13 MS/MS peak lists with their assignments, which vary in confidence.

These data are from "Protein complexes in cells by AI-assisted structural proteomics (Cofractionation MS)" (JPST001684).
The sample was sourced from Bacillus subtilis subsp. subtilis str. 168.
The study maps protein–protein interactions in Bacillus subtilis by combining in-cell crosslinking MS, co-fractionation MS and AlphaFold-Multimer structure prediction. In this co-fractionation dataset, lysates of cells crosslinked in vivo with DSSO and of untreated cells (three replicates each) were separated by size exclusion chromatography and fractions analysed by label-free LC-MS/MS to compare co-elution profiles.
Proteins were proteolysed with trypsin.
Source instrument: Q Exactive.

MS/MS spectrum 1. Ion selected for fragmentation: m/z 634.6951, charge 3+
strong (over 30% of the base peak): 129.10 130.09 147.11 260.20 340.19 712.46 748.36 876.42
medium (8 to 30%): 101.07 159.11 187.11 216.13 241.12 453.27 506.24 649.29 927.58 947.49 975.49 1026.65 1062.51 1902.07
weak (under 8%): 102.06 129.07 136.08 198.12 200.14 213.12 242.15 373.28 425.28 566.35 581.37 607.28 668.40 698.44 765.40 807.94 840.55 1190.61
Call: REGYELQVSKPE(+14.02)VIIK, fairly high
Monoisotopic mass: 1901.0622 Da
Cleavages seen: 9 of 15
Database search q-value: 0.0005
Neutral mass: 1901.063 Da
Annotated peaks:
101.07: imm Q
102.06: imm E
129.10: y1-H2O
130.09: y1-NH3
136.08: imm Y
147.11: y1
159.11: VS-CO internal
187.11: VS internal
198.12: SK-H2O internal
213.12: PE(+14.02)-CO internal
216.13: SK internal
241.12: PE(+14.02) internal
242.15: LQ internal
260.20: y2
340.19: PE(+14.02)V internal
373.28: y3
453.27: PE(+14.02)VI internal
506.24: b4
566.35: PE(+14.02)VII internal
712.46: y6
748.36: b6
765.40: b13++
840.55: y7
876.42: b7
927.58: y8
947.49: a8
975.49: b8
1026.65: y9
1062.51: b9
1190.61: b10
1902.07: parent

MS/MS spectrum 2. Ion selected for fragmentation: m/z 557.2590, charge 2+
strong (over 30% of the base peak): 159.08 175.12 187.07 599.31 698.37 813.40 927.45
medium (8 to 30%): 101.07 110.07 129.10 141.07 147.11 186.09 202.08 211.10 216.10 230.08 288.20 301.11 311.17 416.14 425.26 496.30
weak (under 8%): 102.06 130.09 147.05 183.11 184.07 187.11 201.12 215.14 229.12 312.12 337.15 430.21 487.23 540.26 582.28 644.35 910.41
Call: DANDVCAHIR, fairly high
Neutral mass: 1112.503 Da
Annotated peaks:
110.07: imm H
159.08: a2
175.12: y1
186.09: AN internal
187.07: b2
202.08: ND-CO internal
230.08: ND internal
288.20: y2
301.11: b3
416.14: b4
425.26: y3
496.30: y4
582.28: y5-NH3
599.31: y5
698.37: y6
813.40: y7
910.41: y8-NH3
927.45: y8

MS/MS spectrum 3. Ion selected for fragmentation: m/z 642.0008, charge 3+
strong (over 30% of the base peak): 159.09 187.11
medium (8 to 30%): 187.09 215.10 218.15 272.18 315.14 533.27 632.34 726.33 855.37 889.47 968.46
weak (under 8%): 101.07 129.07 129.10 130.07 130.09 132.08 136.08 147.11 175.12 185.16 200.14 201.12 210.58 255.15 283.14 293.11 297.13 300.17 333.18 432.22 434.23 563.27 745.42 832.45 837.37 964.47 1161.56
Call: DVLGTHVNQAGSLVTE(+14.02)NR, fairly high
Monoisotopic mass: 1922.9810 Da
Cleavages seen: 9 of 17
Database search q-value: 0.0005
Neutral mass: 1922.981 Da
Annotated peaks:
101.07: imm Q
175.12: y1
187.11: a2
215.10: b2
432.22: y3
533.27: y4
632.34: y5
745.42: y6
832.45: y7
889.47: y8
964.47: b9
1161.56: b12-H2O

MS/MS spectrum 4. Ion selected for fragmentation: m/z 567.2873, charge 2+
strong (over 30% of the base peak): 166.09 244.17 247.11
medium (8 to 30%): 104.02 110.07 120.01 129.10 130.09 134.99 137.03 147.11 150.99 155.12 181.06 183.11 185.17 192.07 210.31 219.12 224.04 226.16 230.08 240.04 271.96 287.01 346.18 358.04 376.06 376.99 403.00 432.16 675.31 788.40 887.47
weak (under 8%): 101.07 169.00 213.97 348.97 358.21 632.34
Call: VM[+15.9949]VIC[+71.0371]E[+14.0157]NPK, low
Neutral mass: 1132.560 Da
Annotated peaks:
129.10: y1-H2O
130.09: y1-NH3
147.11: y1
183.11: b2-CH4SO
219.12: a2
226.16: y2-H2O
244.17: y2
247.11: b2
346.18: b3
358.21: y3
432.16: C[+71.0371]E[+14.0157]N internal
675.31: y5
788.40: y6
887.47: y7

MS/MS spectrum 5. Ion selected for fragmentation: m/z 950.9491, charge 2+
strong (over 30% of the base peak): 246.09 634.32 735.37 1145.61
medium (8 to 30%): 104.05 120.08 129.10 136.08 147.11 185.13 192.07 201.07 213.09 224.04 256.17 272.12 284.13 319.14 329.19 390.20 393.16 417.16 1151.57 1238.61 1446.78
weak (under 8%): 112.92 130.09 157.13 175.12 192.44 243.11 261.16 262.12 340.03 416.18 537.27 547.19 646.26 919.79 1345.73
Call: unidentified
Neutral mass: 1899.884 Da

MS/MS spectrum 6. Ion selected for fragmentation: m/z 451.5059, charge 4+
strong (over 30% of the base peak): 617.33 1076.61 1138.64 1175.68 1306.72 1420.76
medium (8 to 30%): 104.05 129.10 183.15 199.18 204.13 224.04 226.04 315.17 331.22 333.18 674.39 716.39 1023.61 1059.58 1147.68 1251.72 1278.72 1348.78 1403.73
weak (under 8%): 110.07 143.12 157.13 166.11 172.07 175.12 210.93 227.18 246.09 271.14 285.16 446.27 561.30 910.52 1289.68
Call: unknown
Neutral mass: 1801.994 Da

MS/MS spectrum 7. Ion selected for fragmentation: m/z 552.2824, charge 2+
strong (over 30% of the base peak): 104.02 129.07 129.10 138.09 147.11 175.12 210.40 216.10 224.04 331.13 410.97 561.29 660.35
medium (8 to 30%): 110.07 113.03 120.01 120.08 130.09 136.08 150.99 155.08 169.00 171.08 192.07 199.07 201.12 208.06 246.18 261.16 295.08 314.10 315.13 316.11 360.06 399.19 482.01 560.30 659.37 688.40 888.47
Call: TNDLVADQ(+0.98)VK, fairly high
Monoisotopic mass: 1102.5506 Da
Cleavages seen: 6 of 9
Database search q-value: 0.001
Neutral mass: 1102.550 Da
Annotated peaks:
129.10: y1-H2O
130.09: y1-NH3
147.11: y1
199.07: b2-NH3
216.10: b2
246.18: y2
314.10: b3-NH3
316.11: ADQ(+0.98) internal
331.13: b3
561.29: y5
660.35: y6
888.47: y8

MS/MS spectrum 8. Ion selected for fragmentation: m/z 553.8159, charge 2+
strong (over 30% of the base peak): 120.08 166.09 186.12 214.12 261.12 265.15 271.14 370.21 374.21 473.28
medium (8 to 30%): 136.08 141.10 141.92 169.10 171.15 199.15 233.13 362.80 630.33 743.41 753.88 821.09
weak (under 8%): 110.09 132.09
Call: NVGVPYIVVF, high
Monoisotopic mass: 1105.6172 Da
Cleavages seen: 6 of 9
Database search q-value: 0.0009
Neutral mass: 1105.617 Da
Annotated peaks:
120.08: imm F
136.08: imm Y
166.09: y1
171.15: VV-CO internal
186.12: a2
199.15: VV internal
214.12: b2
233.13: PY-CO internal
261.12: PY internal
265.15: y2
271.14: b3
370.21: b4
374.21: PYI internal
473.28: VPYI internal
743.41: b7

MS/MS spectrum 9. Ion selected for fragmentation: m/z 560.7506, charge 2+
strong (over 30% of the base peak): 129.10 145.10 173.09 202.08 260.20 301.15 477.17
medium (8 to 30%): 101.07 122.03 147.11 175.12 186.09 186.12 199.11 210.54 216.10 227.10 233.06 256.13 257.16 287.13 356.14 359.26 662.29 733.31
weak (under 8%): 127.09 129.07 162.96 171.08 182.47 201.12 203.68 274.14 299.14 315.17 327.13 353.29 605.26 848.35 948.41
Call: TATNAGKPEEC, fairly high
Neutral mass: 1119.487 Da
Annotated peaks:
122.03: y1
145.10: a2
173.09: b2
233.06: y2-H2O
256.13: b3-H2O
257.16: AGK internal
274.14: b3
287.13: ATN internal
356.14: PEE internal
477.17: y4
605.26: y5
662.29: y6
733.31: y7
948.41: y9

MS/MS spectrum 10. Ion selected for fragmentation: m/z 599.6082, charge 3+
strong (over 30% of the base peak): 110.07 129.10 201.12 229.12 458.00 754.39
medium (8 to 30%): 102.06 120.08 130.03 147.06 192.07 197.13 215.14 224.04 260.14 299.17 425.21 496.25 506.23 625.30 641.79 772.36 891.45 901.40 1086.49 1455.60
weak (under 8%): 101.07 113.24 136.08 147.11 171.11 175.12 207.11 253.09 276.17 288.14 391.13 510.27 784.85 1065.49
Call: unassigned
Neutral mass: 1795.803 Da

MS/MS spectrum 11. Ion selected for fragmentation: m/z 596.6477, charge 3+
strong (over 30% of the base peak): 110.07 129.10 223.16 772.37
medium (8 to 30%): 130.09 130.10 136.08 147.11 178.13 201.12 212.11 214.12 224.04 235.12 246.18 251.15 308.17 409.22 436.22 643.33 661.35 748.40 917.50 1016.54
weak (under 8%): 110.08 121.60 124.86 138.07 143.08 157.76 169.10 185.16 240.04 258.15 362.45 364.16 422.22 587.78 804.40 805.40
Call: HIGTPHEVLE(+14.02)EGQTVK, fairly high
Monoisotopic mass: 1786.9214 Da
Cleavages seen: 10 of 15
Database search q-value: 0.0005
Neutral mass: 1786.921 Da
Annotated peaks:
110.07: imm H
129.10: y1-H2O
130.09: y1-NH3
147.11: y1
201.12: TV internal
223.16: a2
235.12: PH internal
246.18: y2
251.15: b2
258.15: y5-NH3++
308.17: b3
409.22: b4
436.22: b8++
643.33: b6
661.35: y6
772.37: b7
804.40: y7
805.40: y7 iso1
917.50: y8

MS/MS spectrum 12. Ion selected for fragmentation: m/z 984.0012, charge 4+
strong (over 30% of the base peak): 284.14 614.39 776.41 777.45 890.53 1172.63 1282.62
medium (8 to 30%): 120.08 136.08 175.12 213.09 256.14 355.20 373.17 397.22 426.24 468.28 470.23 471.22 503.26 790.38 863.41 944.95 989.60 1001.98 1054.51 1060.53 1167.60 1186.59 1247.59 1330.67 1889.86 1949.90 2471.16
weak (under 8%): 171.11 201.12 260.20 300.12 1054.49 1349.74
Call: RHM(+15.99)QN(+0.98)GVTLIDPMNTYISPDAVIGSDTVIYPGTVIK, medium / RHM(+15.99)Q(+0.98)NGVTLIDPMNTYISPDAVIGSDTVIYPGTVIK, very low
Neutral mass: 3931.976 Da
Annotated peaks (best match):
136.08: imm Y
171.11: AV internal
201.12: VT internal
213.09: DP internal
260.20: y2
355.20: PGTV internal
373.17: N(+0.98)GVT internal
468.28: PGTVI internal
471.22: b8++
614.39: y6
777.45: y7
863.41: b15++
890.53: y8
944.95: b16++
989.60: y9
1054.51: b9
1167.60: b10
1282.62: b11
1349.74: y13
2471.16: b22

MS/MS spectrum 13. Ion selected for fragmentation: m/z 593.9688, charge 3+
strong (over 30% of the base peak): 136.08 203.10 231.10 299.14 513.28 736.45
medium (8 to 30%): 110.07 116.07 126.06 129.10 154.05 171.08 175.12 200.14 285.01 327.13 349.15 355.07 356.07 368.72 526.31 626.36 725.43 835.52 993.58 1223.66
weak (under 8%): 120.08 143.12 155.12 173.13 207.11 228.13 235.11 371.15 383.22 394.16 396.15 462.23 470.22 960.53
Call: SE(+14.02)YYSE(+14.02)GTVPLHTLR, fairly high
Monoisotopic mass: 1778.8839 Da
Cleavages seen: 8 of 14
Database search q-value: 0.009
Neutral mass: 1778.885 Da
Annotated peaks:
110.07: imm H
136.08: imm Y
175.12: y1
203.10: a2
231.10: b2
299.14: YY-CO internal
327.13: YY internal
368.72: y6++
394.16: b3
526.31: y4
736.45: y6
835.52: y7
993.58: y9
1223.66: y11